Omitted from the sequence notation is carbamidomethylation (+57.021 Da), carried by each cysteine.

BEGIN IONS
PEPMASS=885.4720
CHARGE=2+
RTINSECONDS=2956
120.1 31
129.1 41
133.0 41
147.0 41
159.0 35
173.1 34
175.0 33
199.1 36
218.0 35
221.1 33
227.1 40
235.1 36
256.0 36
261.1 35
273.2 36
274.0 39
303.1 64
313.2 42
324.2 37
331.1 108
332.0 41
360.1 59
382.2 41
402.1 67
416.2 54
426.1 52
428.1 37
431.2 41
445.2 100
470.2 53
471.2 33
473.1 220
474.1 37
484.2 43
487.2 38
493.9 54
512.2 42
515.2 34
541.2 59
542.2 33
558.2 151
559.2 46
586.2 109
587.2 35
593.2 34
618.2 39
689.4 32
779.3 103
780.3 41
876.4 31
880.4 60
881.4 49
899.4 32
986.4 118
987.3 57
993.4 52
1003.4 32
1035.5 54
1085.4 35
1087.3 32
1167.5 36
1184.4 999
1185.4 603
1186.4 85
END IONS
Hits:
- AALCGIPTPSLASGLWR - almost certain
Mods: only the fixed ones
Chemical formula: C79H128N22O22S
Matched intensity: 57%
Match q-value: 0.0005
Precursor neutral mass: 1768.929 Da
Residues the ladder does not order: A1-L3, P7-T8, S10-L11, S13-W16
Interpreted peaks:
159.0,Imm-W
175.0,y1
256.0,b3
416.2,b4
445.2,a5 or y8^2+
473.1,b5
558.2,a6
586.2,b6
587.2,b6 iso1
618.2,y5
689.4,y6
876.4,precursor-H2O^2+
881.4,b9
986.4,y9
987.3,y9 iso1
1167.5,y11-NH3
1184.4,y11
1185.4,y11 iso1

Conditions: The origin of the sample is Homo sapiens. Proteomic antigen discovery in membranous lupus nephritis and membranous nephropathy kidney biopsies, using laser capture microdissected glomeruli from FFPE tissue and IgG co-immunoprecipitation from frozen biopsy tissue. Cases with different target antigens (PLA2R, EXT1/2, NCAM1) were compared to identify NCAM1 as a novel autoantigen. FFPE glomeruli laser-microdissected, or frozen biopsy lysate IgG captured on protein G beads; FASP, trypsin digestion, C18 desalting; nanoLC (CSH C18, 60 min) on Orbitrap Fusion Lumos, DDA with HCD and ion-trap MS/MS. Sample details: material: frozen kidney biopsy tissue; extract: IgG co-immunoprecipitation (protein G beads). Peptides were generated by digestion with trypsin. Instrument: Orbitrap Fusion Lumos. MS2 resolution: low (0.5 m/z tolerance).